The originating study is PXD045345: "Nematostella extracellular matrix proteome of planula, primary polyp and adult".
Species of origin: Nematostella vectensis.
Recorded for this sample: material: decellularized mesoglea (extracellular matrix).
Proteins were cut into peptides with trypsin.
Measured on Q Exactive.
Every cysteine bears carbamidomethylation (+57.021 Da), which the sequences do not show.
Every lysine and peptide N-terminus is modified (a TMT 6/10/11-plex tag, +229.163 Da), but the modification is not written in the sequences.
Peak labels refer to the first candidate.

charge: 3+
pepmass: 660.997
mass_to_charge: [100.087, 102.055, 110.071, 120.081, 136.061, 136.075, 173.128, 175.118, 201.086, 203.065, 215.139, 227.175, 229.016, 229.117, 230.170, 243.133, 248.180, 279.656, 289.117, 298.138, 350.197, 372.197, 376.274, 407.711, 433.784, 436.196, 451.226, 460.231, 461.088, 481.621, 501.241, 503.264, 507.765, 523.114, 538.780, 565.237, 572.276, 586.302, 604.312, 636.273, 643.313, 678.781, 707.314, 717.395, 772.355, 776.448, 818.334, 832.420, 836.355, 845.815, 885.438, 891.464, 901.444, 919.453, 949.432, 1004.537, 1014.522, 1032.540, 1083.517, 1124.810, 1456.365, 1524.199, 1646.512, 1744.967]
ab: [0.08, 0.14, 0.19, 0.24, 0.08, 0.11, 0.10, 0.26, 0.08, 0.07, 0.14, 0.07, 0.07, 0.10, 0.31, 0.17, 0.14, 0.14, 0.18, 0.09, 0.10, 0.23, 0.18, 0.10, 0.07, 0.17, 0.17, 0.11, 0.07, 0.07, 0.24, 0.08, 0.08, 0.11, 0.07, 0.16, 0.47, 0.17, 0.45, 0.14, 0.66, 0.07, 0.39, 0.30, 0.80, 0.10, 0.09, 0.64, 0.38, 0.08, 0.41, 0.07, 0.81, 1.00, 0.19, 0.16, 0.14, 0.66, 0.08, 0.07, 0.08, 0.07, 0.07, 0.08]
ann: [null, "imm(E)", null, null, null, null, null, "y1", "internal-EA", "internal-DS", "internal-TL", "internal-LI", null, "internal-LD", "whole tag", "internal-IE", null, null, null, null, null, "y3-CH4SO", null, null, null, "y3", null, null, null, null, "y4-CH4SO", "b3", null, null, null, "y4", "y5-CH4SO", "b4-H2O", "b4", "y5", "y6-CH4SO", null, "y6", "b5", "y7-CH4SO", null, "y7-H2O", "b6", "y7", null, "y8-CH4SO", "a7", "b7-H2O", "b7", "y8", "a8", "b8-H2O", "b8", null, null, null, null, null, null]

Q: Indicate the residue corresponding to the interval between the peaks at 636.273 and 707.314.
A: It works out to 71.041, which fits alanine (A) (residue mass 71.037).

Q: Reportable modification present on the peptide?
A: Yes. Modification list: oxidation on M15.

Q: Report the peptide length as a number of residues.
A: Peptide length = 16 residues.

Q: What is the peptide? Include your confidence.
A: ESGTLDSLIEAAENM(ox)R 99%